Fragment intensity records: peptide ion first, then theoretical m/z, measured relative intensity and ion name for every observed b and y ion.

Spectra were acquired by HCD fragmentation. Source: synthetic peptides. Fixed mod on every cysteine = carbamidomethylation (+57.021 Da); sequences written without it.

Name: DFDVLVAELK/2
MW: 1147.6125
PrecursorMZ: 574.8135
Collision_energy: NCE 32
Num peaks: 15
147.113 8 y(1)
260.197 26 y(2)
263.103 55 b(2)
378.130 100 b(3)
386.252 1 y(7)²⁺
389.239 12 y(3)
460.277 38 y(4)
477.198 13 b(4)
559.345 48 y(5)
590.282 6 b(5)
672.429 80 y(6)
689.350 1 b(6)
760.388 1 b(7)
771.497 31 y(7)
886.524 70 y(8)

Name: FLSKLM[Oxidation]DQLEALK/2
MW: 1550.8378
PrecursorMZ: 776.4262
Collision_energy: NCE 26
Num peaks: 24
147.113 20 y(1)
260.197 14 y(2)
261.160 18 b(2)
331.234 21 y(3)
348.192 5 b(3)
460.277 10 y(4)
476.287 12 b(4)
589.371 17 b(5)
602.834 26 y(10)²⁺
611.313 12 b(10)²⁺
646.350 100 y(11)²⁺
646.831 62 b(11)²⁺
701.419 33 y(6)
702.892 20 y(12)²⁺
703.373 5 b(12)²⁺
816.446 13 y(7)
851.433 20 b(7)
963.482 37 y(8)
979.492 5 b(8)
1076.566 38 y(9)
1092.576 5 b(9)
1221.618 10 b(10)
1291.693 22 y(11)
1405.740 11 b(12)

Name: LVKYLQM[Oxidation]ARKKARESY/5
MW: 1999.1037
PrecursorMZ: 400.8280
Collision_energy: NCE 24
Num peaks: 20
182.081 7 y(1)
213.160 4 b(2)
269.113 1 y(2)
370.212 1 y(9)³⁺
373.234 1 b(6)²⁺
377.198 2 y(6)²⁺
419.224 3 y(10)³⁺
441.246 1 y(7)²⁺
461.910 16 y(11)³⁺
499.605 18 y(12)³⁺
504.318 2 b(4)
519.296 1 y(8)²⁺
553.959 100 y(13)³⁺
554.815 4 y(9)²⁺
596.658 31 y(14)³⁺
625.294 3 y(5)
628.332 4 y(10)²⁺
692.362 10 y(11)²⁺
748.904 5 y(12)²⁺
830.435 1 y(13)²⁺

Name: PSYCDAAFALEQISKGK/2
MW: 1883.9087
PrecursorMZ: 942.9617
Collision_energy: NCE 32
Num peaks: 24
185.092 45 b(2)
204.134 34 y(2)
332.229 29 y(3)
348.155 28 b(3)
419.261 88 y(4)
508.186 35 b(4)
532.345 25 y(5)
623.213 68 b(5)
660.404 35 y(6)
694.250 15 b(6)
765.287 35 b(7)
789.446 51 y(7)
850.919 44 y(15)²⁺
894.435 39 y(16)²⁺
902.531 36 y(8)
912.356 30 b(8)
973.568 83 y(9)
983.393 28 b(9)
1096.477 12 b(10)
1120.636 100 y(10)
1191.673 68 y(11)
1262.710 54 y(12)
1377.737 47 y(13)
1537.768 37 y(14)

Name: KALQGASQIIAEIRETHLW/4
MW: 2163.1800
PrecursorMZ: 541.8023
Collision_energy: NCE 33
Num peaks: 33
200.139 2 b(2)
205.097 41 y(1)
221.145 5 b(4)²⁺
249.655 8 b(5)²⁺
285.174 9 b(6)²⁺
313.223 7 b(3)
318.181 30 y(2)
328.690 8 b(7)²⁺
343.169 1 y(5)²⁺
392.719 4 b(8)²⁺
423.231 6 y(10)³⁺
441.282 8 b(4)
449.261 4 b(9)²⁺
455.240 5 y(3)
477.761 12 y(7)²⁺
498.303 37 b(5)
541.322 9 b(11)²⁺
556.288 4 y(4)
569.341 36 b(6)
577.801 66 y(9)²⁺
634.343 100 y(10)²⁺
656.373 17 b(7)
690.885 50 y(11)²⁺
754.915 8 y(12)²⁺
784.431 40 b(8)
798.431 8 y(13)²⁺
841.432 4 y(6)
862.460 3 y(15)²⁺
897.515 9 b(9)
954.516 4 y(7)
1083.558 3 y(8)
1154.595 9 y(9)
1267.679 3 y(10)

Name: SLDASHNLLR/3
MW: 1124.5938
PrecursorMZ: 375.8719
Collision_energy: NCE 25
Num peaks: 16
175.119 7 y(1)
201.123 12 b(2)
288.203 4 y(2)
316.150 1 b(3)
326.698 24 y(5)²⁺
370.214 28 y(6)²⁺
387.187 1 b(4)
401.287 5 y(3)
405.733 20 y(7)²⁺
463.246 100 y(8)²⁺
515.330 21 y(4)
519.788 7 y(9)²⁺
652.389 9 y(5)
739.421 8 y(6)
810.458 1 y(7)
925.485 1 y(8)